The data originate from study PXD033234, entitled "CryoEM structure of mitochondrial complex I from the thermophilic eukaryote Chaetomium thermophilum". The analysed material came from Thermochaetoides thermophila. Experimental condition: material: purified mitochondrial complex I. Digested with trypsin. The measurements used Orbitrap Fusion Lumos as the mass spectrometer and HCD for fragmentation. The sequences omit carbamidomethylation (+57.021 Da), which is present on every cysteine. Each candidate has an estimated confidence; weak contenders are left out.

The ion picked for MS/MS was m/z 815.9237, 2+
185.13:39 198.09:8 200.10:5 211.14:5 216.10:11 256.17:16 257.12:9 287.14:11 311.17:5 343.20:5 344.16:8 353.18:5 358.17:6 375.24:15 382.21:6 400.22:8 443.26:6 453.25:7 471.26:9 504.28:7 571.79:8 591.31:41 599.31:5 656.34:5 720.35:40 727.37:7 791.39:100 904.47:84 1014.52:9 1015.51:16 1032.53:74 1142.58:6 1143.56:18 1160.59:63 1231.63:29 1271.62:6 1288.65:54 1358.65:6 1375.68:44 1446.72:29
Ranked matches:
#1 ALASGAQQLAESESIR	0.99
Molecular formula: C67H115N21O26; Share of listed intensity explained: 97%; Cleavages seen: 12 of 15; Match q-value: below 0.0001; Protein match: Mitochondrial import inner membrane translocase subunit TIM44 (CTHT_0056450, G0SC98); Species: Chaetomium thermophilum; Residues whose order the peaks leave open: A1-L2, S14-R16
Interpreted peaks:
185.13,b2
198.09,int(ASG-H2O)
200.10,int(AQ)
216.10,int(ASG)
256.17,b3
257.12,int(QQ)
287.14,int(ASGA)
343.20,b4
344.16,int(SGAQ)
375.24,y3
382.21,b5-H2O
400.22,b5
443.26,a6
453.25,b6-H2O
471.26,b6
504.28,y4
571.79,y10-H2O 2+
591.31,y5
599.31,b7
720.35,y6
727.37,b8
791.39,y7
904.47,y8
1014.52,y9-H2O
1015.51,y9-NH3
1032.53,y9
1142.58,y10-H2O
1143.56,y10-NH3
1160.59,y10
1231.63,y11
1271.62,y12-NH3
1288.65,y12
1358.65,y13-NH3
1375.68,y13
1446.72,y14